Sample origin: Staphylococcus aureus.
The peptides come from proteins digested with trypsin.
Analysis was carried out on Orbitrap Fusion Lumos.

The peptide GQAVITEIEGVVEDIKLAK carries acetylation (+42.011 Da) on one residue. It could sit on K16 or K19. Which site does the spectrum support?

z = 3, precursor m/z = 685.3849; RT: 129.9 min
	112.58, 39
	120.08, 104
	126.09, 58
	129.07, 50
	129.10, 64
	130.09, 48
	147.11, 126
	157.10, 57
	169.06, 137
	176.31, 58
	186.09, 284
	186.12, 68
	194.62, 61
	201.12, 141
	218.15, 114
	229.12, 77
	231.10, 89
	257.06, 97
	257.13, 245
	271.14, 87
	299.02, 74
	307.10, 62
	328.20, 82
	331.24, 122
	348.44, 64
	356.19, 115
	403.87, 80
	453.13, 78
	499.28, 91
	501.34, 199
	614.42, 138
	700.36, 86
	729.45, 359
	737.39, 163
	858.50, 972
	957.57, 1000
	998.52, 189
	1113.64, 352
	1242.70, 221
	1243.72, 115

The modification resides on K16; written in full, GQAVITEIEGVVEDIK(+42.01)LAK. Ion(s) y1 at 147.11, y2 at 218.15 and y3 at 331.24: match for K16, no match for K19.

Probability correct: 90%
What each peak is: 126.09 [Imm-K(ac)-NH3], 129.10 [y1-H2O], 130.09 [y1-NH3], 147.11 [y1], 157.10 [int. GV], 169.06 [b2-NH3], 186.09 [b2], 201.12 [y2-NH3], 218.15 [y2], 229.12 [int. VE], 231.10 [int. TE], 257.13 [b3], 331.24 [y3], 356.19 [b4], 501.34 [y4], 614.42 [y5], 729.45 [y6], 858.50 [y7], 957.57 [y8], 998.52 [b10], 1242.70 [y11]